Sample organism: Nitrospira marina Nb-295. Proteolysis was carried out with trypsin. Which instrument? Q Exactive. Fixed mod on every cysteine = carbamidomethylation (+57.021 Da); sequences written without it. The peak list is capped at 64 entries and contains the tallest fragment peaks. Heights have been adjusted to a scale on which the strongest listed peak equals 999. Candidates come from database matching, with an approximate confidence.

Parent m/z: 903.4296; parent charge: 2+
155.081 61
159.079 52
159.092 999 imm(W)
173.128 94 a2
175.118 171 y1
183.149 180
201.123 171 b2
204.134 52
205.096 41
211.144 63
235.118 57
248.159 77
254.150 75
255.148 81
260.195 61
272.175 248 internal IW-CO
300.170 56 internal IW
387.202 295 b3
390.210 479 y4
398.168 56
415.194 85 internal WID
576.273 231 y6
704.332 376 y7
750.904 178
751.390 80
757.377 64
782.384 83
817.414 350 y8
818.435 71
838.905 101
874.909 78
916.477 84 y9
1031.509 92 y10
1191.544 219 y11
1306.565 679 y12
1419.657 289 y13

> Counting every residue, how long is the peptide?
16 amino acid residues.

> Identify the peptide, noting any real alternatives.
SIWIDCDVIQADGGTR (confident)

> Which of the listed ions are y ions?
y1, y4, y6, y7, y8, y9, y10, y11, y12 and y13.

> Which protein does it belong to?
Ribonuclease PH (rph, A0A0K2GCU8, Nitrospira moscoviensis), residues 118 to 133.

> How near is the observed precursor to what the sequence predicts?
The theoretical value, m/z 903.4280, yields a relative error of +1.8 ppm.

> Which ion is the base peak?
The ion imm(W) gives the peak at m/z 159.092; it corresponds to the immonium ion of tryptophan.